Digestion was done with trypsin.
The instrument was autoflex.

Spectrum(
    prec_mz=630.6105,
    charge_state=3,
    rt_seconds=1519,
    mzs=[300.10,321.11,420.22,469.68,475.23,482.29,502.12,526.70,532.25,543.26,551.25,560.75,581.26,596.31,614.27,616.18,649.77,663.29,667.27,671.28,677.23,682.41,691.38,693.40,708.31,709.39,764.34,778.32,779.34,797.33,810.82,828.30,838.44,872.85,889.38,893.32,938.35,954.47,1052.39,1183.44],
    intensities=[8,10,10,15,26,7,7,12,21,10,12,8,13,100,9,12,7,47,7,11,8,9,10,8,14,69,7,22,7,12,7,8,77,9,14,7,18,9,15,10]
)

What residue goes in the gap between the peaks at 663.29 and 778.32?
The residue matching the gap of 115.03 is aspartate (D), residue mass 115.03.

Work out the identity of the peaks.
475.23: y4, 532.25: y5 +G, 663.29: y6 +M, 778.32: y7 +D, 938.35: y8 +C(cam), 469.68: y8++, 1052.39: y9 +N, 526.70: y9++, 810.82: y14++, 596.31: b5, 709.39: b6 +I, 838.44: b7 +E, 614.27: b10++ +NC(cam)D, 708.31: b12++ +MG, 691.38: b6-H2O, 671.28: b11-NH3++

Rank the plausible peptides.
LRPNDIENC(cam)DMGPC(cam)AK
Probability correct: 99%

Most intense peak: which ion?
The signal at m/z 596.31 corresponds to b5, namely the first 5 residues (LRPND), charge 1+.

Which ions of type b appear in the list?
b5, b6, b7, b10 and b12.